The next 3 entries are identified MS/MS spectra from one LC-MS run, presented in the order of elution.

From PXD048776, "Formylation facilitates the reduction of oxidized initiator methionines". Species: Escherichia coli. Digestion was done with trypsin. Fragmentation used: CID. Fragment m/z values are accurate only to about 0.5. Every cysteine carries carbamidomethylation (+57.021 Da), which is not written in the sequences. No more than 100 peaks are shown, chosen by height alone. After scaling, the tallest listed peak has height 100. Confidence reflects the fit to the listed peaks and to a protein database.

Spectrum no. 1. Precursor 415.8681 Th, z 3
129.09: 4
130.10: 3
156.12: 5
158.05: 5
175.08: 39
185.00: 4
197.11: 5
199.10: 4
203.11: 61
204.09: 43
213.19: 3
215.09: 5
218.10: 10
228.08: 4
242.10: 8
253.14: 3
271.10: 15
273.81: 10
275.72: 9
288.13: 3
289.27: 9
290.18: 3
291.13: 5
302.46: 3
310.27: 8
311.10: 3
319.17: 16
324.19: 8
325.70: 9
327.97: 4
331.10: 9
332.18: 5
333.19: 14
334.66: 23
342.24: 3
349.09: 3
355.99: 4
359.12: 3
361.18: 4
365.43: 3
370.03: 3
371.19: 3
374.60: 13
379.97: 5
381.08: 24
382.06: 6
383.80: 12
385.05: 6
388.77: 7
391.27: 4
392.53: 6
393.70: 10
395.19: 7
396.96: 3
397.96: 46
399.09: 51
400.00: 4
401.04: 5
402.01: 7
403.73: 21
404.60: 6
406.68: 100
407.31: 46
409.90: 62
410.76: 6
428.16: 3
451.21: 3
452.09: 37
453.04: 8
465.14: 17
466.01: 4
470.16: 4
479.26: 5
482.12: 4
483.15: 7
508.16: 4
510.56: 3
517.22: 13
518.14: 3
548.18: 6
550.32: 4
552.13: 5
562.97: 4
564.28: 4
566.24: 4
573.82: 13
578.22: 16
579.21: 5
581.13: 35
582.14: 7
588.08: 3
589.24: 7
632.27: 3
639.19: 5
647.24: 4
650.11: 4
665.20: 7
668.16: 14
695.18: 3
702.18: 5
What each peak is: 175.08 [y_1+] | 452.09 [y_3+] | 581.13 [y_4+] | 668.16 [y_5+] | 334.66 [y_5++] | 517.22 [y_8++] | 573.82 [y_9++] | 465.14 [b_4+] | 578.22 [b_5+] | 665.20 [b_6+] | 333.19 [b_6++] | 397.96 [b_7++] | 271.10 [y_2-H2O+] | 325.70 [y_5-H2O++] | 409.90 [prec-H2O+++] | 453.04 [y_3+ iso1] | 466.01 [b_4+ iso1] | 579.21 [b_5+ iso1] | 582.14 [y_4+ iso1]
Proposed peptides:
#1 VIHDISEM[+31.9898]NR [high]
Calculated monoisotopic mass: 1244.5819 Da

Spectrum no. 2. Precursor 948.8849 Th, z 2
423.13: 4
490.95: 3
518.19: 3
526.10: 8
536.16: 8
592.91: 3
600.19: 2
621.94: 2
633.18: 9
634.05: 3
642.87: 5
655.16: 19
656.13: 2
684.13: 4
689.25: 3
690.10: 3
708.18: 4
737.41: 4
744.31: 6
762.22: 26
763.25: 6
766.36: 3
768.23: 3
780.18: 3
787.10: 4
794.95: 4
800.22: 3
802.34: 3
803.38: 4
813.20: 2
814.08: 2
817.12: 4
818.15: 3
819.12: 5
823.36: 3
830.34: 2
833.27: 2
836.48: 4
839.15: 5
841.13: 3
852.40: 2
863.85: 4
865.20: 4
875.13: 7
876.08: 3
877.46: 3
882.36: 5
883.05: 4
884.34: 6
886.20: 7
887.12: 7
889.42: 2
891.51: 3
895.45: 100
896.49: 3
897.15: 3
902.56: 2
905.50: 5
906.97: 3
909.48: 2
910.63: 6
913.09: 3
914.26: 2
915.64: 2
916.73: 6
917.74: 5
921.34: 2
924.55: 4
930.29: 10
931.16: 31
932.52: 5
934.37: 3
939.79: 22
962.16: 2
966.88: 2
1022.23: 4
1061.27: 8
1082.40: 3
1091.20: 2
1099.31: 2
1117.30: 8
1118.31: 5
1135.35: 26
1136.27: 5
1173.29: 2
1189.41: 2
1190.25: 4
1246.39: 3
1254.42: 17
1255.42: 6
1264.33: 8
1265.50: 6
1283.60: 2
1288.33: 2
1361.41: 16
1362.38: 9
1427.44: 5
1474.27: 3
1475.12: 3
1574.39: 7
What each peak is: 633.18 [y_4+] | 762.22 [y_5+] | 875.13 [y_6+] | 1061.27 [y_8+] | 1189.41 [y_9+] | 1361.41 [y_11+] | 423.13 [b_4+] | 536.16 [b_5+] | 708.18 [b_7+] | 1022.23 [b_10+] | 1135.35 [b_11+] | 1264.33 [b_12+] | 1427.44 [b_13+] | 518.19 [b_5-H2O+] | 1117.30 [b_11-H2O+] | 1246.39 [b_12-H2O+] | 939.79 [prec-H2O++] | 634.05 [y_4+ iso1] | 763.25 [y_5+ iso1] | 876.08 [y_6+ iso1] | 1136.27 [b_11+ iso1] | 1265.50 [b_12+ iso1] | 1362.38 [y_11+ iso1]
Proposed peptides:
#1 GSDYIGDQDAIEYM[+31.9898]CK [high]
Calculated monoisotopic mass: 1895.7553 Da

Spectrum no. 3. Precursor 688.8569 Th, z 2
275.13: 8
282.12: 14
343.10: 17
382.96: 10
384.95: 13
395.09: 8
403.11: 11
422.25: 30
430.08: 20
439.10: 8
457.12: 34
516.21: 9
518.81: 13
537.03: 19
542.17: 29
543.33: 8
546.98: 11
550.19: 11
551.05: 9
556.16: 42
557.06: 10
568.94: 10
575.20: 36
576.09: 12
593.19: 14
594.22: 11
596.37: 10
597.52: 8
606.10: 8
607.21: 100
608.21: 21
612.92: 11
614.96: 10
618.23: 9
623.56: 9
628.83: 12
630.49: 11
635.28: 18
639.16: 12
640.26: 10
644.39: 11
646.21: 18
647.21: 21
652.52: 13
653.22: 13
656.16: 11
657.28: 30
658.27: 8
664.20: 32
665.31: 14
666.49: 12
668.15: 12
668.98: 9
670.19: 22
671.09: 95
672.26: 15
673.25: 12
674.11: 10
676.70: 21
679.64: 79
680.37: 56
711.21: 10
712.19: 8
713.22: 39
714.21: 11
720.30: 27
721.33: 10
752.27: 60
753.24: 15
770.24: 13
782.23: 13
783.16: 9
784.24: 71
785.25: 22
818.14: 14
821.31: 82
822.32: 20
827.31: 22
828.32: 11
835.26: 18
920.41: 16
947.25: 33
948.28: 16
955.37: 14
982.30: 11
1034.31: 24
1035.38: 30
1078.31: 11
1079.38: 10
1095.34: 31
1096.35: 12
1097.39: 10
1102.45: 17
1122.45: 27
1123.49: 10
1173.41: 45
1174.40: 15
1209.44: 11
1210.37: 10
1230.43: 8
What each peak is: 275.13 [y_3+] | 422.25 [y_4+] | 550.19 [y_5+] | 607.21 [y_6+] | 720.30 [y_7+] | 821.31 [y_8+] | 920.41 [y_9+] | 1035.38 [y_10+] | 1122.45 [y_11+] | 618.23 [y_12++] | 457.12 [b_4+] | 556.16 [b_5+] | 657.28 [b_6+] | 770.24 [b_7+] | 827.31 [b_8+] | 955.37 [b_9+] | 1102.45 [b_10+] | 1173.41 [b_11+] | 1230.43 [b_12+] | 439.10 [b_4-H2O+] | 639.16 [b_6-H2O+] | 752.27 [b_7-H2O+] | 679.64 [prec-H2O++] | 557.06 [b_5+ iso1] | 608.21 [y_6+ iso1] | 658.27 [b_6+ iso1] | 721.33 [y_7+ iso1] | 753.24 [b_7-H2O+ iso1] | 822.32 [y_8+ iso1] | 828.32 [b_8+ iso1] | 1123.49 [y_11+ iso1] | 1174.40 [b_11+ iso1]
Proposed peptides:
#1 [+26.0157]-DLSDVTLGQFAGK [high]
Calculated monoisotopic mass: 1375.6983 Da